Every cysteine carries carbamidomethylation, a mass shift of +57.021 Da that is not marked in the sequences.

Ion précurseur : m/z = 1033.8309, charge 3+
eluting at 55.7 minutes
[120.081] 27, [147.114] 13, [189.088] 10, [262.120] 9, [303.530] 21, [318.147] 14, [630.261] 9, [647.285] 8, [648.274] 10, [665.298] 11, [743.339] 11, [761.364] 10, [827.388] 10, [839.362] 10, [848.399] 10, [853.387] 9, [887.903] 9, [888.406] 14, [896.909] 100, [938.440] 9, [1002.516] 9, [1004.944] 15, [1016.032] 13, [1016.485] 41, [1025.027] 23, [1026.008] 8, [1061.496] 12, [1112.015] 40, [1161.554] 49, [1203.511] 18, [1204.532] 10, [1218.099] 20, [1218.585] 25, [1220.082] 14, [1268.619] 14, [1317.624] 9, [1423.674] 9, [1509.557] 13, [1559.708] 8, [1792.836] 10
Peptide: STFNNTIVTITDPHGNAISW(diox)ASSGNMGFK
ID confidence: 35%
Measured neutral mass: 3098.471 Da
Assignments:
mz,ion
120.081,F immonium
147.114,y1
189.088,b2
262.120,int FN
318.147,b3-H2O
647.285,b6-H2O
648.274,b6-NH3
665.298,b6
761.364,b7-NH3
827.388,y8
848.399,b16-NH3++
887.903,y17-H2O++
888.406,y17-NH3++
896.909,y17++
1004.944,y19++
1061.496,y20++
1112.015,y21++
1161.554,y22++
1203.511,y11
1218.099,y23++
1268.619,y24++
1792.836,y17

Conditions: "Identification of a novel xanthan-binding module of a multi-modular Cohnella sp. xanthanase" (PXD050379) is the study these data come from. Source organism: Cohnella sp. Conditions of this sample: strain: 56 VKM B-36720; genome: JAZDQE000000000; material: culture supernatant (secretome); extract: in-gel tryptic digest. Enzymatic digestion was performed using trypsin. Instrument: Q Exactive HF (fragmentation by HCD).